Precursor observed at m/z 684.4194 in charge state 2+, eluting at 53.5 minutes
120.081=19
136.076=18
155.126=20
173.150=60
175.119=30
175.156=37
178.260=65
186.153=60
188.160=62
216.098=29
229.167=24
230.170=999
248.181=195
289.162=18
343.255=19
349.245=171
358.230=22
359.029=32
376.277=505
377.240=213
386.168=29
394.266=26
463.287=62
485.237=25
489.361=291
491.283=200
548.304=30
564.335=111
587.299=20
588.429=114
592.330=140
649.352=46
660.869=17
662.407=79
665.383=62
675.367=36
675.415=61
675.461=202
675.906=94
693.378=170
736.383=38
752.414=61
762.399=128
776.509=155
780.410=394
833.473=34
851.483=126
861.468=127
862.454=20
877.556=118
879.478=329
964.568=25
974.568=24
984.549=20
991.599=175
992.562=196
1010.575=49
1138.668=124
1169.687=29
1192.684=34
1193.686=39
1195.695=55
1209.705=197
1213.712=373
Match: (tmt)-FNTTSVIK(tmt)
Match confidence: firm, 99%
Next best: none
Modifications: a TMT 6/10/11-plex tag on the N-terminus and a TMT 6/10/11-plex tag on K8; Elemental formula: C57[13C]8H108N12[15N]2O17; Theoretical neutral mass: 1366.8226 Da; Explained intensity: 73%; Bond coverage: 7 of 7; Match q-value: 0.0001; Protein match: 116 kDa U5 small nuclear ribonucleoprotein component (Eftud2, G3HLL4)
Fragment ions:
120.081=19 (imm F)
136.076=18 (none)
155.126=20 (none)
173.150=60 (none)
175.119=30 (none)
175.156=37 (none)
178.260=65 (none)
186.153=60 (none)
188.160=62 (none)
216.098=29 (internal NT)
229.167=24 (none)
230.170=999 (whole tag)
248.181=195 (none)
289.162=18 (none)
343.255=19 (none)
349.245=171 (a1)
358.230=22 (none)
359.029=32 (none)
376.277=505 (y1)
377.240=213 (b1)
386.168=29 (none)
394.266=26 (none)
463.287=62 (a2)
485.237=25 (none)
489.361=291 (y2)
491.283=200 (b2)
548.304=30 (none)
564.335=111 (a3)
587.299=20 (none)
588.429=114 (y3)
592.330=140 (b3)
649.352=46 (none)
660.869=17 (none)
662.407=79 (none)
665.383=62 (a4)
675.367=36 (b4-18)
675.415=61 (prec-18^2+)
675.461=202 (y4)
675.906=94 (prec-17^2+)
693.378=170 (b4)
736.383=38 (none)
752.414=61 (a5)
762.399=128 (b5-18)
776.509=155 (y5)
780.410=394 (b5)
833.473=34 (none)
851.483=126 (a6)
861.468=127 (b6-18)
862.454=20 (b6-17)
877.556=118 (y6)
879.478=329 (b6)
964.568=25 (a7)
974.568=24 (none)
984.549=20 (none)
991.599=175 (y7)
992.562=196 (b7)
1010.575=49 (none)
1138.668=124 (none)
1169.687=29 (none)
1192.684=34 (none)
1193.686=39 (none)
1195.695=55 (none)
1209.705=197 (none)
1213.712=373 (none)

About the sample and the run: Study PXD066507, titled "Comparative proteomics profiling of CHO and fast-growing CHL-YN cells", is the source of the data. The sample originates from Cricetulus griseus. Experimental condition: tmt channels: CHO-K1-IgG cells, CHL-YN-IgG cells, lung tissue (triplicates); fraction: 24. The proteins were cleaved with trypsin. Mass spectrometer: Orbitrap Fusion Lumos. Fragmentation method: HCD.